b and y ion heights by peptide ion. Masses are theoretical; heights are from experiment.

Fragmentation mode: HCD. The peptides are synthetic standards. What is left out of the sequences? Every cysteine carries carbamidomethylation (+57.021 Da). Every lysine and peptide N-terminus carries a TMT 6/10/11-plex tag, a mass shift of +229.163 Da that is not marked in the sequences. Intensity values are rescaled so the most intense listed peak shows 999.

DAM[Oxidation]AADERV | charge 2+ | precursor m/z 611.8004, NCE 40
118.086 <10> y1
274.187 <160> y2
345.197 <200> b1
403.230 <999> y3
416.234 <120> b2
518.257 <20> y4
553.261 <40> b8(2+)
563.270 <40> b3
589.294 <20> y5
634.307 <40> b4
660.331 <70> y6
705.344 <20> b5
820.371 <90> b6
878.404 <10> y8

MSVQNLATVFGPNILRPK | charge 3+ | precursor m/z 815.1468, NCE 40
315.218 <30> y3(2+)
361.211 <250> b1
371.760 <20> y4(2+)
376.276 <999> y1
448.243 <440> b2
473.328 <809> y2
533.850 <140> y7(2+)
547.311 <490> b3
562.361 <140> y8(2+)
635.895 <160> y9(2+)
675.370 <799> b4
685.430 <90> y10(2+)
735.953 <70> y11(2+)
742.514 <70> y4
771.472 <120> y12(2+)
789.413 <929> b5
902.497 <240> b6
969.641 <40> y6
973.534 <190> b7
1066.693 <200> y7
1074.582 <180> b8
1123.715 <420> y8
1173.650 <40> b9
1270.783 <410> y9
1320.718 <30> b10
1369.852 <110> y10
1470.899 <190> y11
1541.937 <140> y12
1769.063 <30> y14

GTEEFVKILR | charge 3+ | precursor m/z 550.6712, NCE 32
175.119 <719> y1
287.192 <20> b1
288.203 <40> y2
379.776 <30> y4(2+)
388.239 <30> b2
401.287 <40> y3
429.310 <30> y5(2+)
502.845 <470> y6(2+)
517.282 <180> b3
567.366 <250> y7(2+)
625.363 <869> b7(2+)
631.887 <40> y8(2+)
646.325 <370> b4
681.905 <759> b8(2+)
682.411 <509> y9(2+)
738.447 <999> b9(2+)
758.545 <40> y4
793.393 <200> b5

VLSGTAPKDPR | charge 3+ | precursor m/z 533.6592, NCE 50
175.119 <769> y1
272.172 <999> y2
329.239 <220> b1
442.323 <90> b2
529.355 <50> b3
586.376 <60> b4
687.424 <80> b5
758.461 <30> b6

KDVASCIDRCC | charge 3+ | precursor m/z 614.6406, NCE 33
179.048 <130> y1
294.218 <50> b1(2+)
339.079 <100> y2
351.731 <999> b2(2+)
401.265 <210> b3(2+)
436.784 <160> b4(2+)
480.300 <70> b5(2+)
495.180 <190> y3
560.315 <150> b6(2+)
610.207 <40> y4
616.857 <70> b7(2+)
674.371 <200> b8(2+)
723.291 <30> y5
752.421 <10> b9(2+)
883.322 <20> y6
970.354 <50> y7
1041.391 <60> y8
1140.459 <70> y9
1255.486 <10> y10

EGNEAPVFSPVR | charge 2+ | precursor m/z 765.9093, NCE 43
175.119 <769> y1
274.187 <30> y2
359.213 <360> b1
371.240 <280> y3
416.234 <170> b2
458.272 <150> y4
501.274 <10> y9(2+)
530.277 <420> b3
605.341 <90> y5
659.320 <999> b4
704.409 <20> y6
730.357 <899> b5
801.462 <230> y7
827.410 <150> b6
872.499 <260> y8
926.478 <200> b7
1001.541 <50> y9
1073.547 <40> b8
1115.584 <30> y10
1160.578 <20> b9
1172.606 <130> y11

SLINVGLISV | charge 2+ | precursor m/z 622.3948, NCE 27
118.086 <20> y1
205.118 <360> y2
318.202 <120> y3
430.286 <20> b2
543.370 <50> b3
657.413 <150> b4
756.482 <150> b5
813.503 <839> b6
814.503 <350> y8
926.587 <999> b7
927.587 <500> y9
1039.671 <190> b8

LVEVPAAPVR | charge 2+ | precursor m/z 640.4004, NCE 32
175.119 <589> y1
257.161 <50> y5(2+)
274.187 <10> y2
343.254 <749> b1
355.221 <60> y7(2+)
371.240 <140> y3
442.323 <350> b2
513.314 <30> y5
571.365 <869> b3
610.367 <719> y6
670.434 <999> b4
709.436 <589> y7
767.486 <50> b5
838.478 <709> y8
909.561 <629> b7
937.547 <829> y9
1006.613 <10> b8
1105.682 <170> b9

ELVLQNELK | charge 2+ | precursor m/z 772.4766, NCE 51
359.213 <999> b1
376.276 <110> y1
472.297 <480> b2
489.360 <40> y2
571.365 <180> b3
684.449 <40> b4

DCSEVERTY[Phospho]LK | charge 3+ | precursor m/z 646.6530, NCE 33
345.197 <529> b1
376.276 <589> y1
417.222 <220> y4(2+)
489.360 <490> y2
495.273 <999> y5(2+)
505.228 <120> b2
553.261 <779> b7(2+)
559.794 <160> y6(2+)
592.260 <160> b3
603.785 <100> b8(2+)
609.328 <909> y7(2+)
673.850 <50> y8(2+)
717.366 <140> y9(2+)
721.302 <889> b4
725.300 <100> b9(2+)
732.389 <330> y3
781.842 <180> b10(2+)
797.381 <420> y10(2+)
820.371 <410> b5
833.437 <549> y4
949.413 <340> b6